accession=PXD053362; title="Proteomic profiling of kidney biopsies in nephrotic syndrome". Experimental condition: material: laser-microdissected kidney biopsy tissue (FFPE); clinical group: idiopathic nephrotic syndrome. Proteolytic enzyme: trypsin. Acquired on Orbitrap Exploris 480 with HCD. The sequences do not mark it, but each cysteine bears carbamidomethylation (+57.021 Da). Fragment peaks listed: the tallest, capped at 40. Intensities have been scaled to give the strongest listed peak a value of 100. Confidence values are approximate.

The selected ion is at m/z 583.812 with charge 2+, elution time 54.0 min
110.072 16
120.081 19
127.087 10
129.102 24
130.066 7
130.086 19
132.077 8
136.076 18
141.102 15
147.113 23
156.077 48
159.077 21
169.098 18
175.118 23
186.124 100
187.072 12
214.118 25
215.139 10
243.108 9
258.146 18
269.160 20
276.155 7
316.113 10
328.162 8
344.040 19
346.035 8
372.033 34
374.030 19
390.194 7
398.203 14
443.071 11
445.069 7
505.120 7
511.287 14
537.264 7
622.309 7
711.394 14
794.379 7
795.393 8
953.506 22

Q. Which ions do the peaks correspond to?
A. {"110.072": "imm(H)", "156.077": "y1", "186.124": "a2", "214.118": "b2", "243.108": "internal NQ", "269.160": "y2", "328.162": "b3", "398.203": "y3", "511.287": "y4", "953.506": "y8"}

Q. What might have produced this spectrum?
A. {"NVNQSLLELH": "99%"}